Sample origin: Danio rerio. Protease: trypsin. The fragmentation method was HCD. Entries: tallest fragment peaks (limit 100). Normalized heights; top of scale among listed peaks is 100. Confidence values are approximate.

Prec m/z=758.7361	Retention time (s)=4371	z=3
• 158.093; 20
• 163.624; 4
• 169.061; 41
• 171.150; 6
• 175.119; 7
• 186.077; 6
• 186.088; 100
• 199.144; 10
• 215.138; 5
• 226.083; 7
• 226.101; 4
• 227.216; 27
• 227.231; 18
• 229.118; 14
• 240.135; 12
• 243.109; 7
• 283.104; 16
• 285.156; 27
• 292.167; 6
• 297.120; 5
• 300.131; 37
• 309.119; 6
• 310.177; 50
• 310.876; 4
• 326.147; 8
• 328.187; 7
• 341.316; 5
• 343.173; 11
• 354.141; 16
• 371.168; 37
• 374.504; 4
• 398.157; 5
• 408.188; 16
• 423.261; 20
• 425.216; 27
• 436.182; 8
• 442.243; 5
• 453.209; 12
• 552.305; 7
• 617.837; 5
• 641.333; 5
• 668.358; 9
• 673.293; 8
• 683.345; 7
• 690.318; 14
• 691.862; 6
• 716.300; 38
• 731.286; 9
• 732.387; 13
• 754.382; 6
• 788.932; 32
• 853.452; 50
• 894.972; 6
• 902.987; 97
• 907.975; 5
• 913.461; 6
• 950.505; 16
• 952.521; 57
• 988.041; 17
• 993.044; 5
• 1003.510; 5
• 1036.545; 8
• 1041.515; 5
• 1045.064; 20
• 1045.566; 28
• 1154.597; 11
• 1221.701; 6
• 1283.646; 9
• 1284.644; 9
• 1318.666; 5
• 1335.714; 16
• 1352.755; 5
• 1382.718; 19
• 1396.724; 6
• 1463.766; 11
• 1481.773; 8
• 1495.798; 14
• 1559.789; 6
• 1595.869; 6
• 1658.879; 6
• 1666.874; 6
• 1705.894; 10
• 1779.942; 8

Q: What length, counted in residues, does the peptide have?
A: Length: 20 residues.

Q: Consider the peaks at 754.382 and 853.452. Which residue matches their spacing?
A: The two peaks differ by 99.070; this matches valine (V), residue mass 99.068.

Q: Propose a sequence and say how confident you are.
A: GQNAVVEIQTQRPVAMELYK
Certainty: near certain, 99%

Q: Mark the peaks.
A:
| m/z | ion |
|---|---|
| 158.093 | a2 |
| 169.061 | b2-NH3 |
| 171.150 | internal VV-CO |
| 186.088 | b2 |
| 199.144 | internal VV |
| 229.118 | internal VE |
| 243.109 | internal QN |
| 283.104 | b3-NH3 |
| 285.156 | internal NAV |
| 292.167 | y2-H2O |
| 300.131 | b3 |
| 310.177 | y2 |
| 328.187 | internal VVE |
| 343.173 | a4 |
| 354.141 | b4-NH3 |
| 371.168 | b4 |
| 423.261 | y3 |
| 453.209 | b5-NH3 |
| 552.305 | y4 |
| 617.837 | y10++ |
| 641.333 | internal PVAMEL |
| 668.358 | y11++ |
| 683.345 | y5 |
| 732.387 | y12++ |
| 754.382 | y6 |
| 788.932 | y13++ |
| 853.452 | y7 |
| 902.987 | y15++ |
| 950.505 | y8 |
| 952.521 | y16++ |
| 988.041 | y17++ |
| 1036.545 | y18-NH3++ |
| 1045.064 | y18++ |
| 1045.566 | y18++ isotope |
| 1335.714 | y11 |
| 1463.766 | y12 |
| 1705.894 | y14 |